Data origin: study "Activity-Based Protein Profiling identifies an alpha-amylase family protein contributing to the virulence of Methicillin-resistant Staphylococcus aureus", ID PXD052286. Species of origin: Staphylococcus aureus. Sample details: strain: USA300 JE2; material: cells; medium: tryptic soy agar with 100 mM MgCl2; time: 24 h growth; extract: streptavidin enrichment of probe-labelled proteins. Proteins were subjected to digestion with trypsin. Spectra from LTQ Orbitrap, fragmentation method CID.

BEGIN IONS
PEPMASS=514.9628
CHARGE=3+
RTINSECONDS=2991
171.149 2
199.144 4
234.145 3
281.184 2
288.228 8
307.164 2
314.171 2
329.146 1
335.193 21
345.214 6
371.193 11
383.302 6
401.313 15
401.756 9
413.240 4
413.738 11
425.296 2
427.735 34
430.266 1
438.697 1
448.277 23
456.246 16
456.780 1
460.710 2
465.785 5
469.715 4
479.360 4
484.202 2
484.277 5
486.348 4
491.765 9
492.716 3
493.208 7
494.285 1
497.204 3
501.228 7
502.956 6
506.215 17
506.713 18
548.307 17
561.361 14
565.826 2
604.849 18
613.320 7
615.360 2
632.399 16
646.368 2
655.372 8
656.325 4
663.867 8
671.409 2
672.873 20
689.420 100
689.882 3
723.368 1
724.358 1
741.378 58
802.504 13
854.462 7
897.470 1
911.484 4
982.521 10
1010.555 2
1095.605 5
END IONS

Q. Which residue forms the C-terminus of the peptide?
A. K = lysine.

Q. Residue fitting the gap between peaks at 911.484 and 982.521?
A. Peak-to-peak difference 71.037; matches alanine (A), residue mass 71.037.

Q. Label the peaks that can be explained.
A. {"234.15": "y2", "335.19": "y3", "448.28": "y4", "561.36": "y5", "281.18": "y5^2+", "632.40": "y6", "689.42": "y7", "345.21": "y7^2+", "802.50": "y8", "401.76": "y8^2+", "465.79": "y9^2+", "565.83": "y11^2+", "615.36": "y12^2+", "672.87": "y13^2+", "199.14": "b2", "314.17": "b3", "413.24": "b4", "484.28": "b5", "613.32": "b6", "741.38": "b7", "854.46": "b8", "911.48": "b9", "982.52": "b10", "1095.61": "b11", "430.27": "y4-H2O", "671.41": "y7-H2O", "456.78": "y9-H2O^2+", "663.87": "y13-H2O^2+", "723.37": "b7-H2O", "724.36": "b7-NH3", "171.15": "a2", "329.15": "internal AEQ", "371.19": "internal EQI"}

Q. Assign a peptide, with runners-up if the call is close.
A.
1. VVDVAEQIGALLTSK (99%)

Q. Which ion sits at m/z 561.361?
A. The peak at m/z 561.361 is y5: the last 5 residues (LLTSK), charge 1+.